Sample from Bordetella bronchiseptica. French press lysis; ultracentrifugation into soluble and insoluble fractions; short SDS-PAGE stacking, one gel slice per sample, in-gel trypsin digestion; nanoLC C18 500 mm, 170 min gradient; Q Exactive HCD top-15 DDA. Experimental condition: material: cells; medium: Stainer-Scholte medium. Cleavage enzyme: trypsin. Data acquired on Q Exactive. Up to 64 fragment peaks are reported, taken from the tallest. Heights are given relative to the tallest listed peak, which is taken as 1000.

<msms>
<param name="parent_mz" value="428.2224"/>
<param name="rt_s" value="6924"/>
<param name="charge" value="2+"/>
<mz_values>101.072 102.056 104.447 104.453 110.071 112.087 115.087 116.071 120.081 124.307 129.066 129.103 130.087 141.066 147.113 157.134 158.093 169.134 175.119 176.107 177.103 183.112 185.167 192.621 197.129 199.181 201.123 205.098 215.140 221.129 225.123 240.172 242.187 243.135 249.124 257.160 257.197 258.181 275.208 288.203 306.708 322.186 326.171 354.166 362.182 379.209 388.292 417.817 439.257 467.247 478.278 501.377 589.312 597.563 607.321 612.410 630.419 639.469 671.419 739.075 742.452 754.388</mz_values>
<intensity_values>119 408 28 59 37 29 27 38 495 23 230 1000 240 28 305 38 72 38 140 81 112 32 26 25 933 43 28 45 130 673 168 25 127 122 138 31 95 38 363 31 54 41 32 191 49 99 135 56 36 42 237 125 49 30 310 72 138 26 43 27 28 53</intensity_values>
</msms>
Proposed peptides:
- TFEVGFR | 99%
Mods: none
Matched intensity: 33%
Protein's organism: Bordetella bronchiseptica
Precursor neutral mass: 854.430 Da
What each peak is: y_1 at 175.12 | y_2 at 322.19 | y_3 at 379.21 | y_4 at 478.28 | y_5 at 607.32 | y_6 at 754.39 | b_2 at 249.12 | y_1-NH3 at 158.09 | y_3-NH3 at 362.18 | y_5-H2O at 589.31 | a_2 at 221.13 | imm(E) at 102.06 | imm(R-NH3) at 112.09 | imm(F) at 120.08